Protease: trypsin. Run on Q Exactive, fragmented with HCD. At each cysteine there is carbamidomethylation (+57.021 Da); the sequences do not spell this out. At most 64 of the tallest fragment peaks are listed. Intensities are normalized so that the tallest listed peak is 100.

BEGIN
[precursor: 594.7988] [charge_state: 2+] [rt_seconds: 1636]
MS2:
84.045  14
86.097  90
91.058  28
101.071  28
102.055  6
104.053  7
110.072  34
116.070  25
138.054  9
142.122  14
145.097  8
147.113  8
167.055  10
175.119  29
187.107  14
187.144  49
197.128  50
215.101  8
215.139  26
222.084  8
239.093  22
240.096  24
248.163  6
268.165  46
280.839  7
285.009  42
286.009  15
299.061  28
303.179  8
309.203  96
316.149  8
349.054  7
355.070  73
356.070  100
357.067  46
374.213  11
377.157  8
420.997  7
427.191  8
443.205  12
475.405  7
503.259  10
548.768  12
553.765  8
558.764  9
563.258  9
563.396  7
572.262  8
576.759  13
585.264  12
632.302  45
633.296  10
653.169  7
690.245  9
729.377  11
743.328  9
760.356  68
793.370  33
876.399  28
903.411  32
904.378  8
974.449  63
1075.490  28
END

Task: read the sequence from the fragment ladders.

Precursor record: m/z 594.7988 | charge 2+ | neutral mass 1187.583 Da.

y series, C-terminal residue first, counted from water plus a proton (19.018):
y1 175.119: +156.101 = R
y2 303.179: +128.060 = Q
y3 374.213: +71.034 = A
y4 503.259: +129.046 = E
y5 632.302: +129.043 = E
y6 760.356: +128.054 = Q
y7 903.411: +143.055 = E(+14.02)
y8 974.449: +71.038 = A
y9 1075.490: +101.041 = T
MH+ - last y ion: 113.10 = L/I

Match: ITAE[Methyl]QEEAQR, calculated mass 1187.578 Da. The steps do not tell L from I, so the letters chosen there are not shown by the ladders.

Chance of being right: 0.90
Peak identities: 175.119 is y1; 303.179 is y2; 374.213 is y3; 503.259 is y4; 632.302 is y5; 760.356 is y6; 903.411 is y7; 974.449 is y8; 1075.490 is y9; 215.139 is b2; 743.328 is y6-NH3; 443.205 is y7-H2O²⁺; 197.128 is b2-H2O; 268.165 is b3-H2O; 187.144 is a2; 316.149 is int. TAE[Methyl]; 84.045 is imm. E-H2O; 86.097 is imm. L/I; 101.071 is imm. Q; 102.055 is imm. E